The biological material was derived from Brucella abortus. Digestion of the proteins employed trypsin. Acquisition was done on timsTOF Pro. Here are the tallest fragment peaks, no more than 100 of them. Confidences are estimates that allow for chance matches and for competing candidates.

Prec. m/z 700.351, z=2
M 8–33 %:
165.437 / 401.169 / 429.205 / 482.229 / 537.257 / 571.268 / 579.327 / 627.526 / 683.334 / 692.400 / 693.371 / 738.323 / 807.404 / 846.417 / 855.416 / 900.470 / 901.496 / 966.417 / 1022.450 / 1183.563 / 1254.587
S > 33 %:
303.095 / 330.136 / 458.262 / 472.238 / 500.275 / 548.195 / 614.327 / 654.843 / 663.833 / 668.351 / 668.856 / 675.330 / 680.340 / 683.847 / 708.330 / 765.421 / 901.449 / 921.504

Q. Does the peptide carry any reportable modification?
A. Yes; oxidation on M12.

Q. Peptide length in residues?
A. Length: 13 residues.

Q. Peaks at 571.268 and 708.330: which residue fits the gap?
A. Spacing 137.062 -> histidine (H), residue mass 137.059.

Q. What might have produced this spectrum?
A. GDEVVAHVAEVM[Oxidation]K
P(correct): 99%
Not ruled out: none in contention

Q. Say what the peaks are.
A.
401.169 b4
458.262 y4-CH4SO
482.229 b5-H2O
500.275 y9^2
571.268 b6
614.327 y11^2
668.351 precursor-CH4SO^2
668.856 precursor-CH4SO^2 M+1
675.330 y6-NH3
680.340 a7
708.330 b7
807.404 b8
900.470 y8

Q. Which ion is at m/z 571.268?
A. m/z 571.268, ion b6, the first 6 residues (GDEVVA), charge 1+.

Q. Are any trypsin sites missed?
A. No site was missed.